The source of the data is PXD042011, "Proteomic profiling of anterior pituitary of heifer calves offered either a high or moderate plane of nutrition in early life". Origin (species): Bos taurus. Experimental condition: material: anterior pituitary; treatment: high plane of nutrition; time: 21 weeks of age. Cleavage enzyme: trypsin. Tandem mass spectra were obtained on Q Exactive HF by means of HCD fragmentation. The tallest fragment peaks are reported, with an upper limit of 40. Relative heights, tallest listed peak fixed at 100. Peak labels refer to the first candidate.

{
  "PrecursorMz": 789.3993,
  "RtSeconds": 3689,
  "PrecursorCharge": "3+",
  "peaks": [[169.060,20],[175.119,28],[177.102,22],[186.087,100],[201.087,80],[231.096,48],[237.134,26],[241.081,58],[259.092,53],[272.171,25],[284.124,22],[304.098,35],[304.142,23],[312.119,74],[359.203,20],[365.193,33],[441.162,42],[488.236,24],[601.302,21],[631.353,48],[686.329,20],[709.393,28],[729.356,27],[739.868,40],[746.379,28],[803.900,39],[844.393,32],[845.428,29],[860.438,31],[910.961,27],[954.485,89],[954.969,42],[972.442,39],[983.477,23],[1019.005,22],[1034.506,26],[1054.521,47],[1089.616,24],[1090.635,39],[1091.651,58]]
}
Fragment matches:
* 169.060 = b2-NH3
* 175.119 = y1
* 186.087 = b2
* 272.171 = y2
* 359.203 = y3
* 601.302 = y6
* 729.356 = y7
* 844.393 = y8
* 972.442 = y9
* 1034.506 = y19++
What it could be:
  GQIPPLVTTDC[Carbamidomethyl]VIQDQGNASPR [probable]
Mods: carbamidomethylation on C11
Backbone bonds with an ion: 9 of 21
Taxon: Bos taurus
Precursor neutral mass: 2365.176 Da
Residues whose order the peaks leave open: G1-Q2, P4-I13, G17-A19